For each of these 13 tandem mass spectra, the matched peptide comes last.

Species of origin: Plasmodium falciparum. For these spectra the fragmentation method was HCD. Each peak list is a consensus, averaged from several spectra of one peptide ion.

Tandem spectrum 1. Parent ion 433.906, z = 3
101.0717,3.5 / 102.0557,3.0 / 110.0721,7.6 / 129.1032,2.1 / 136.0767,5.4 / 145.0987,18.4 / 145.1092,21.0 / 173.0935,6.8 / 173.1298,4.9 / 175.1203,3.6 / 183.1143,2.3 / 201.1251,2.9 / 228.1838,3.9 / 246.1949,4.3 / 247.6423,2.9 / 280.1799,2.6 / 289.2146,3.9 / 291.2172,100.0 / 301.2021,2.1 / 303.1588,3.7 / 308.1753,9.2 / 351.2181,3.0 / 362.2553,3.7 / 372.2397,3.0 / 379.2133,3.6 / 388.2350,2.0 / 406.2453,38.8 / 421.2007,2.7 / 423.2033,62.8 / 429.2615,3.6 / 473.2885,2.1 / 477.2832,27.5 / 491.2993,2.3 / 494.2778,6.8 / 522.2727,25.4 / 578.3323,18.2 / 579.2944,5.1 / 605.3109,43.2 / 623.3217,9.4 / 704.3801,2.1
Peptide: [iTRAQ4plex]-YDVTVTADK[iTRAQ4plex], confident, 99%
PTMs: an iTRAQ 4-plex tag on the N-terminus and an iTRAQ 4-plex tag on K9
Peak assignments: 291.2172: y1, 423.2033: b2, 605.3109: b4-H2O, 406.2453: y2, 477.2832: y3, 522.2727: b3, 145.1092: intact tag, 145.0987: int TA-CO, 578.3323: y4, 623.3217: b4, 308.1753: b1, 494.2778: a3, 173.0935: int TA, 136.0767: imm. Y, 173.1298: int VT-CO, 201.1251: int VT, 280.1799: a1, 183.1143: int VT-H2O, 704.3801: b5-H2O, 388.2350: y2-H2O

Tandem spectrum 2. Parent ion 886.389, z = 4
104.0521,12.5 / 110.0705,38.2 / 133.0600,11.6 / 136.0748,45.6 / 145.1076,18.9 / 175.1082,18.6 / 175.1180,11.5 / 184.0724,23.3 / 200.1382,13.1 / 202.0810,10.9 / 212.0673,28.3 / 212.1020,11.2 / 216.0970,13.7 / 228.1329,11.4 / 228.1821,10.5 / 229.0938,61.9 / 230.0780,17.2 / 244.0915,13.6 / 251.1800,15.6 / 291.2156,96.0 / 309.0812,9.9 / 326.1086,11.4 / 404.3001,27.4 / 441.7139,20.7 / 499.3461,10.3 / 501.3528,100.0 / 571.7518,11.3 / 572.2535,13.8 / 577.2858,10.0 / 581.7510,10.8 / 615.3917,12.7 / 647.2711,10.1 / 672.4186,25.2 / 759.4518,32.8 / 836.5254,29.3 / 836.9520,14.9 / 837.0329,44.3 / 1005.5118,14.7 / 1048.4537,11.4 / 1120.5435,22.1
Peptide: [iTRAQ4plex]-TNNMNNTNNMNNMNNTNNNVDDMSGNPLK[iTRAQ4plex], probable, 90%
PTMs: an iTRAQ 4-plex tag on the N-terminus and an iTRAQ 4-plex tag on K29
Peak assignments: 501.3528: y3, 291.2156: y1, 759.4518: y6, 404.3001: y2, 672.4186: y5, 1120.5435: y9, 145.1076: intact tag, 251.1800: y3++, 1005.5118: y8, 615.3917: y4, 104.0521: imm. M, 1048.4537: b8

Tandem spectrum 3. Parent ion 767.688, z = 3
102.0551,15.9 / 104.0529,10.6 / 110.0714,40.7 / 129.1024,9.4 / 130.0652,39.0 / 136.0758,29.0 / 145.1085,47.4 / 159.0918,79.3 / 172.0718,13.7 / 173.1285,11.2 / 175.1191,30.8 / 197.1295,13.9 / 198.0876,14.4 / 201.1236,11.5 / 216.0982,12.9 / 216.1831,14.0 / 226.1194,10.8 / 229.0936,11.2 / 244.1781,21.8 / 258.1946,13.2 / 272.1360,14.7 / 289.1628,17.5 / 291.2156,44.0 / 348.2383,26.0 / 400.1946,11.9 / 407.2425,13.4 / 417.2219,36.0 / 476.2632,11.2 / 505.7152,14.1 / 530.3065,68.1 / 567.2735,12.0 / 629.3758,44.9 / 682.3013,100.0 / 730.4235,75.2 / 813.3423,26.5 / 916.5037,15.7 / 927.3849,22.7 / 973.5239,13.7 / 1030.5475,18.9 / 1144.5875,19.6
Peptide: [iTRAQ4plex]-VYC[Carbamidomethyl]DMNTENGGWTVIQNR, confident, 99%
PTMs: an iTRAQ 4-plex tag on the N-terminus and carbamidomethylation on C3
Peak assignments: 682.3013: b4, 159.0918: imm. W, 730.4235: y6, 530.3065: y4, 145.1085: intact tag, 629.3758: y5, 417.2219: y3, 175.1191: y1, 136.0758: imm. Y, 813.3423: b5, 927.3849: b6, 244.1781: b1, 1144.5875: y10, 1030.5475: y9, 289.1628: y2, 102.0551: imm. E, 916.5037: y7, 272.1360: y2-NH3, 198.0876: int NT-H2O, 216.1831: a1, 973.5239: y8, 172.0718: int NG, 407.2425: b2, 216.0982: int NT, 567.2735: b3, 400.1946: y3-NH3, 201.1236: int TV, 173.1285: int TV-CO, 229.0936: int NGG, 104.0529: imm. M

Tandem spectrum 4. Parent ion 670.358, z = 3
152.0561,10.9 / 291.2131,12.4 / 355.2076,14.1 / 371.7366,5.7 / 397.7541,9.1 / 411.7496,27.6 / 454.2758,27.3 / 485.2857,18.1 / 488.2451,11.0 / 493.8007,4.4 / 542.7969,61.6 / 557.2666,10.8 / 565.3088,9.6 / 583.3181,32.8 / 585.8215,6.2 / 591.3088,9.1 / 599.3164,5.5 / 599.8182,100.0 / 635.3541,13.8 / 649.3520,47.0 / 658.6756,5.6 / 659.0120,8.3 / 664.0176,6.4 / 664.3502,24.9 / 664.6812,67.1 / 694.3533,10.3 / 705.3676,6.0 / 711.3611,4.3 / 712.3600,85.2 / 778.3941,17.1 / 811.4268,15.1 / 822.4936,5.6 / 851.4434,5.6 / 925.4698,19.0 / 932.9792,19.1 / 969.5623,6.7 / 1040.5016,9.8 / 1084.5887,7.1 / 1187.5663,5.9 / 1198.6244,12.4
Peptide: [iTRAQ4plex]-YK[iTRAQ4plex]EIFDNVEEYK[iTRAQ4plex], confident, 99%
PTMs: an iTRAQ 4-plex tag on the N-terminus, an iTRAQ 4-plex tag on K2 and an iTRAQ 4-plex tag on K12
Peak assignments: 599.8182: b7++, 712.3600: y4, 664.6812: precursor-NH3+++, 542.7969: b6++, 649.3520: b8++, 583.3181: y3, 411.7496: b4++, 454.2758: y2, 664.3502: precursor-H2O+++, 925.4698: y6, 485.2857: b5++, 778.3941: b10++, 811.4268: y5, 355.2076: b3++, 291.2131: y1, 1198.6244: b7, 694.3533: y4-H2O, 1040.5016: y7, 565.3088: y3-H2O, 591.3088: b7-NH3++, 1084.5887: b6, 969.5623: b5, 1187.5663: y8, 851.4434: y11++, 822.4936: b4

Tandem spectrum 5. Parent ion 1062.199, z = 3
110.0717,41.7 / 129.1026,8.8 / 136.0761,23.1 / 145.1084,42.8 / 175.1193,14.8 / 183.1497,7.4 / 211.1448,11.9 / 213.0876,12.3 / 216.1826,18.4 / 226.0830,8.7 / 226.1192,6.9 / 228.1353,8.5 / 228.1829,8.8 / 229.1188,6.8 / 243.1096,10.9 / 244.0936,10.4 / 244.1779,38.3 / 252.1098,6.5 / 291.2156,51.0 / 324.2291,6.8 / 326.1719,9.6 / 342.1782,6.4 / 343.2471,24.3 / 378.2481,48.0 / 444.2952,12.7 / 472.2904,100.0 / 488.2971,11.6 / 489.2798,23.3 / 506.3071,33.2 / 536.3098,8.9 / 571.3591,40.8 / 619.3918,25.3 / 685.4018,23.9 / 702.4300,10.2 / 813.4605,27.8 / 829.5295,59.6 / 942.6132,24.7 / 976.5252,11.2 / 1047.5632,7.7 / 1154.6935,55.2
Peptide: [iTRAQ4plex]-VVEVNQYANEC[Carbamidomethyl]AEENHPDLPLIQSK[iTRAQ4plex], confident, 99%
PTMs: an iTRAQ 4-plex tag on the N-terminus, carbamidomethylation on C11 and an iTRAQ 4-plex tag on K25
Peak assignments: 472.2904: b3, 829.5295: y6, 1154.6935: y9, 291.2156: y1, 378.2481: y2, 145.1084: intact tag, 110.0717: imm. H, 571.3591: b4, 244.1779: b1, 506.3071: y3, 813.4605: b6, 619.3918: y4, 942.6132: y7, 343.2471: b2, 685.4018: b5, 489.2798: y3-NH3, 136.0761: imm. Y, 216.1826: a1, 444.2952: a3, 213.0876: int PD, 211.1448: int LP, 488.2971: y3-H2O, 976.5252: b7, 243.1096: int NQ, 244.0936: int NE, 326.1719: int PDL, 536.3098: int PDLPL, 226.0830: int NE-H2O, 1047.5632: b8, 183.1497: int LP-CO, 229.1188: int VE, 324.2291: int LPL, 252.1098: int NH, 342.1782: int VNQ

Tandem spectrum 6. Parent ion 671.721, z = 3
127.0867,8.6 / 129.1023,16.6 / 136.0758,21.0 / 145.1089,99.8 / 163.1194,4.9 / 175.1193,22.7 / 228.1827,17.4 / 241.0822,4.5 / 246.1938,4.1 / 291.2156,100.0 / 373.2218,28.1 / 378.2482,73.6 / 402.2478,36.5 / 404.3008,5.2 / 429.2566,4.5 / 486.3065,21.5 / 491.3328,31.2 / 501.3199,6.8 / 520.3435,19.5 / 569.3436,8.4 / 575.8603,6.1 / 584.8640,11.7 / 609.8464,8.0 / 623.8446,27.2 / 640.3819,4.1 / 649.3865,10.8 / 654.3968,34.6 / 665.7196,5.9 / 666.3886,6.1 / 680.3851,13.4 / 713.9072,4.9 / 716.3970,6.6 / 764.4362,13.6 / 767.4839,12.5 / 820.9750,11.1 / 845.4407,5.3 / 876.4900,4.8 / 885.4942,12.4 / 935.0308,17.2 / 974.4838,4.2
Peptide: [iTRAQ4plex]-VELTEEEK[iTRAQ4plex]LYISK[iTRAQ4plex], confident, 99%
PTMs: an iTRAQ 4-plex tag on the N-terminus, an iTRAQ 4-plex tag on K8 and an iTRAQ 4-plex tag on K13
Peak assignments: 291.2156: y1, 145.1089: intact tag, 378.2482: y2, 402.2478: int EK[iTRAQ4plex], 654.3968: y4, 491.3328: y3, 373.2218: b2, 623.8446: b8++, 486.3065: b3, 136.0758: imm. Y, 520.3435: y6++, 764.4362: y10++, 680.3851: b9++, 767.4839: y5, 885.4942: y12++, 584.8640: y7++, 820.9750: y11++, 649.3865: y8++, 569.3436: b4-H2O, 716.3970: b5, 575.8603: y7-H2O++, 665.7196: precursor-H2O+++, 845.4407: b6, 713.9072: y9++, 876.4900: y12-H2O++, 974.4838: b7, 640.3819: y8-H2O++

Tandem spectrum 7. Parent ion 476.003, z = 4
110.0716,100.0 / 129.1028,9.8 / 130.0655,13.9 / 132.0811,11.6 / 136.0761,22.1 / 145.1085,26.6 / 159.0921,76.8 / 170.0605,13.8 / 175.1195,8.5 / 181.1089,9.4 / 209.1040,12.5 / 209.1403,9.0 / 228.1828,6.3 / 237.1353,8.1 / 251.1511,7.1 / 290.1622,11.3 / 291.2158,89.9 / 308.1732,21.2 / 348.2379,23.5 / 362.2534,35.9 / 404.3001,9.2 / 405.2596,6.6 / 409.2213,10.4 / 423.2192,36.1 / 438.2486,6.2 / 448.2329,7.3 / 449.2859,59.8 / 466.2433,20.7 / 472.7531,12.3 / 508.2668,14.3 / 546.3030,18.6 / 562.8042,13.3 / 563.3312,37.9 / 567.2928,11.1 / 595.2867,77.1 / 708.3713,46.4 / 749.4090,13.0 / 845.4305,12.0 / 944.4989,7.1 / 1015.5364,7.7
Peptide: [iTRAQ4plex]-YSAELHVAHWNSAK[iTRAQ4plex], confident, 99%
PTMs: an iTRAQ 4-plex tag on the N-terminus and an iTRAQ 4-plex tag on K14
Peak assignments: 110.0716: imm. H, 291.2158: y1, 595.2867: b4, 159.0921: imm. W, 449.2859: y3, 708.3713: b5, 563.3312: y4, 423.2192: b6++, 362.2534: y2, 145.1085: intact tag, 136.0761: imm. Y, 308.1732: b1, 466.2433: b3, 546.3030: y4-NH3, 508.2668: b8++, 749.4090: y5, 209.1040: int AH, 472.7531: b7++, 845.4305: b6, 567.2928: a4, 181.1089: int AH-CO, 209.1403: int HV-CO, 237.1353: int HV, 1015.5364: b8, 448.2329: b3-H2O, 251.1511: int LH, 944.4989: b7, 438.2486: a3

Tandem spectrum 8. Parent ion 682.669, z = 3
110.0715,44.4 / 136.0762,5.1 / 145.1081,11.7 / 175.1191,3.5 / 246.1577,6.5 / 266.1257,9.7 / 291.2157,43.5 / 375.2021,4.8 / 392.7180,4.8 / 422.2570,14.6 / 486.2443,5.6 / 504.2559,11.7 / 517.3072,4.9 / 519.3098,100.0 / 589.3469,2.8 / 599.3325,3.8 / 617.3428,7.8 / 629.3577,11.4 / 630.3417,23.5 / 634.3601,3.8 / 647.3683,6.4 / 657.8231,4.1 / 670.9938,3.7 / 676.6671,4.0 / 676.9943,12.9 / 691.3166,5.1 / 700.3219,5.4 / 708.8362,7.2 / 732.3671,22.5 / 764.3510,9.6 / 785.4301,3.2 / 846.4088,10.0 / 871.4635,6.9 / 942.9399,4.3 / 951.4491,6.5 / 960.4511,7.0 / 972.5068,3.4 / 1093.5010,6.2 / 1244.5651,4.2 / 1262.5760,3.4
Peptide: [iTRAQ4plex]-TGGGSLDNNNTSHQPMK[iTRAQ4plex], confident, 99%
PTMs: an iTRAQ 4-plex tag on the N-terminus and an iTRAQ 4-plex tag on K17
Peak assignments: 519.3098: y3, 110.0715: imm. H, 291.2157: y1, 630.3417: y4-NH3, 732.3671: b7, 422.2570: y2, 676.9943: precursor-NH3+++, 145.1081: intact tag, 504.2559: b5, 629.3577: y4-H2O, 846.4088: b8, 266.1257: int HQ, 764.3510: b14++, 617.3428: b6, 960.4511: b9, 871.4635: y6, 246.1577: b1, 647.3683: y4, 486.2443: b5-H2O, 700.3219: b13++, 691.3166: b13-H2O++, 392.7180: y5++, 1244.5651: b12-H2O, 657.8231: y10++, 676.6671: precursor-H2O+++, 599.3325: b6-H2O, 972.5068: y7, 1262.5760: b12, 589.3469: a6

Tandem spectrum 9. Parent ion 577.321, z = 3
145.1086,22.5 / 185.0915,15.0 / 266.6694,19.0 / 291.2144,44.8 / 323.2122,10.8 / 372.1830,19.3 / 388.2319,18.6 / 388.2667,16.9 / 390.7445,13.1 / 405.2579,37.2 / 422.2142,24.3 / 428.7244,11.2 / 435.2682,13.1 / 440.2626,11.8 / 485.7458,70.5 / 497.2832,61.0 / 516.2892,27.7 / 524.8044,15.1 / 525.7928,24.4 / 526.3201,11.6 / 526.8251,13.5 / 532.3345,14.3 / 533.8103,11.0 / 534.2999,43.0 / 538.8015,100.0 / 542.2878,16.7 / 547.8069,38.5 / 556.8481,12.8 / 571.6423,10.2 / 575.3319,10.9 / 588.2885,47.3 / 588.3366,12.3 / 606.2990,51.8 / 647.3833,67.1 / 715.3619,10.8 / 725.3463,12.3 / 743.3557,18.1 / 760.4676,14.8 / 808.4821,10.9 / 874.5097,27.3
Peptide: [iTRAQ4plex]-YNPSHINILENK[iTRAQ4plex], confident, 99%
PTMs: an iTRAQ 4-plex tag on the N-terminus and an iTRAQ 4-plex tag on K12
Peak assignments: 485.7458: b7++, 647.3833: y4, 606.2990: b4, 588.2885: b4-H2O, 291.2144: y1, 534.2999: y3, 405.2579: y2, 516.2892: y3-H2O, 874.5097: y6, 422.2142: b2, 145.1086: intact tag, 372.1830: b5++, 388.2319: y2-NH3, 743.3557: b5, 542.2878: b8++, 185.0915: int PS, 760.4676: y5, 725.3463: b5-H2O, 428.7244: b6++, 715.3619: a5, 571.6423: precursor-NH3+++

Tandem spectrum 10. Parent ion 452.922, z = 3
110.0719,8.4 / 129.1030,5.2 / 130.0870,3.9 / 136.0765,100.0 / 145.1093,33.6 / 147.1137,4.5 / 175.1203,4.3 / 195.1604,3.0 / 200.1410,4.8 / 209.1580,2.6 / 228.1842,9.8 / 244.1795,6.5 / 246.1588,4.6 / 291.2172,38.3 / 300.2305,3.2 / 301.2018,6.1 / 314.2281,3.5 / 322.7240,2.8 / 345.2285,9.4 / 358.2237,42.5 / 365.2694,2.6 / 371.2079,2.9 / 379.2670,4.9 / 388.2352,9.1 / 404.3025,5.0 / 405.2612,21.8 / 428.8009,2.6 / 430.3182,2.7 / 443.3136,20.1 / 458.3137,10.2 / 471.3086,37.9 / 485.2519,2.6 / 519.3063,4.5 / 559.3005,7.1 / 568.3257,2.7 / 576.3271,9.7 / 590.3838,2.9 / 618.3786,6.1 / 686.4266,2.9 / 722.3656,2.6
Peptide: [iTRAQ4plex]-VNIFYGNNK[iTRAQ4plex], confident, 99%
PTMs: an iTRAQ 4-plex tag on the N-terminus and an iTRAQ 4-plex tag on K9
Peak assignments: 136.0765: imm. Y, 358.2237: b2, 291.2172: y1, 471.3086: b3, 145.1093: intact tag, 405.2612: y2, 443.3136: a3, 576.3271: y4, 388.2352: y2-NH3, 559.3005: y4-NH3, 244.1795: b1, 618.3786: b4, 519.3063: y3, 590.3838: a4, 722.3656: y5-NH3

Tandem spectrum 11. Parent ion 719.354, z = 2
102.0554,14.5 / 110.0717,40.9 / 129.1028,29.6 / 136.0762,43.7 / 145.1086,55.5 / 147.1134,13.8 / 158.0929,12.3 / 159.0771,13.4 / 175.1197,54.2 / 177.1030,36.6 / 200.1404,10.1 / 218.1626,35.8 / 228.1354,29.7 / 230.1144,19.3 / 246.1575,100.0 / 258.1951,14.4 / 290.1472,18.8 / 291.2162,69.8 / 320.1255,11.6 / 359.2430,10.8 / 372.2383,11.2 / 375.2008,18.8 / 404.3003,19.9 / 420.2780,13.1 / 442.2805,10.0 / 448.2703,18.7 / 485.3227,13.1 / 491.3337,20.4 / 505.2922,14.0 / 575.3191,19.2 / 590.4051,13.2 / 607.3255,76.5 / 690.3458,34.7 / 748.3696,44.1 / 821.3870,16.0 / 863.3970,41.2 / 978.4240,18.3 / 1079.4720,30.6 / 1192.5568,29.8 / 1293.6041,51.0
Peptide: [iTRAQ4plex]-TLTDDMIEEAR, confident, 99%
PTMs: an iTRAQ 4-plex tag on the N-terminus
Peak assignments: 246.1575: b1, 145.1086: intact tag, 175.1197: y1, 748.3696: y6, 863.3970: y7, 218.1626: a1, 690.3458: b5, 1079.4720: y9, 1192.5568: b9, 575.3191: b4, 375.2008: y3, 978.4240: y8, 821.3870: b6, 102.0554: imm. E, 158.0929: y1-NH3, 359.2430: b2, 442.2805: b3-H2O

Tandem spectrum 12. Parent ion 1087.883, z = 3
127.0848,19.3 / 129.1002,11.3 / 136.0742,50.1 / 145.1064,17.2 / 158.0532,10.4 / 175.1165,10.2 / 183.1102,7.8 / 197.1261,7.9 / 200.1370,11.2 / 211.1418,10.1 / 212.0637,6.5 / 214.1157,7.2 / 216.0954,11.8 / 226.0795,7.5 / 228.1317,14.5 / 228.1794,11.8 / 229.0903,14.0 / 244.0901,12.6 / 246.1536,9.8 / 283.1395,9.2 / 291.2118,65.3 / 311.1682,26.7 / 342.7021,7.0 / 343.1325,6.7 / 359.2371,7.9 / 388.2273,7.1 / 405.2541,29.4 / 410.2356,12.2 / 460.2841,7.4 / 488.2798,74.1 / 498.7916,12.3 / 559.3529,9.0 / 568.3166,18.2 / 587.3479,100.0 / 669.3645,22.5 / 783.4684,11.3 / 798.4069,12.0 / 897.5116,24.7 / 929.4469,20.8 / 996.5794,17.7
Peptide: [iTRAQ4plex]-TLEVPVNVYFTNINENNNIMETYNK[iTRAQ4plex], confident, 99%
PTMs: an iTRAQ 4-plex tag on the N-terminus and an iTRAQ 4-plex tag on K25
Peak assignments: 587.3479: b4, 488.2798: b3, 291.2118: y1, 136.0742: imm. Y, 405.2541: y2, 311.1682: int PVN, 897.5116: b7, 669.3645: y4, 929.4469: y6, 568.3166: y3, 996.5794: b8, 145.1064: intact tag, 228.1317: int NI, 229.0903: int NN, 244.0901: int NE, 410.2356: int VPVN, 798.4069: y5, 216.0954: int TN, 783.4684: b6, 200.1370: int NI-CO, 246.1536: b1, 559.3529: a4, 359.2371: b2, 197.1261: int VP, 226.0795: int NE-H2O, 460.2841: a3, 214.1157: int VN, 388.2273: y2-NH3, 343.1325: int NNN

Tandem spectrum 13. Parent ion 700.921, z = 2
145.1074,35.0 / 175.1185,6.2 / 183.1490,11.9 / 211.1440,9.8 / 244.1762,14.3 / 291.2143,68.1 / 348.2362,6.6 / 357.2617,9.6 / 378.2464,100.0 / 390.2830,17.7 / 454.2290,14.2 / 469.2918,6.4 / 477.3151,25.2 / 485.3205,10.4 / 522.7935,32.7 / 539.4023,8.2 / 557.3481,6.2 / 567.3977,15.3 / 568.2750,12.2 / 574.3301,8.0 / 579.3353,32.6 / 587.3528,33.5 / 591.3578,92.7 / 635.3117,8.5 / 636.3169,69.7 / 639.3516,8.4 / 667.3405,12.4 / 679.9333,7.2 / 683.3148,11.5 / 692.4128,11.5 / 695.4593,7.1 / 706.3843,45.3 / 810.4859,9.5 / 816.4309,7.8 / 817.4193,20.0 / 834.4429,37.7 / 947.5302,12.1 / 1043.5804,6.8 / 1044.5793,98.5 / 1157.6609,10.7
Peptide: [iTRAQ4plex]-VLPIQDNVSK[iTRAQ4plex], confident, 99%
PTMs: an iTRAQ 4-plex tag on the N-terminus and an iTRAQ 4-plex tag on K10
Peak assignments: 378.2464: y2, 1044.5793: y8, 591.3578: y4, 291.2143: y1, 706.3843: y5, 834.4429: y6, 145.1074: intact tag, 522.7935: y8++, 579.3353: y9++, 477.3151: y3, 817.4193: y6-NH3, 567.3977: b4, 244.1762: b1, 454.2290: int PIQD, 667.3405: int PIQDNV, 568.2750: int PIQDN, 947.5302: y7, 183.1490: int LP-CO, 692.4128: precursor-NH3++, 1157.6609: y9, 211.1440: int LP, 357.2617: b2, 810.4859: b6, 539.4023: a4, 574.3301: y4-NH3, 816.4309: y6-H2O, 695.4593: b5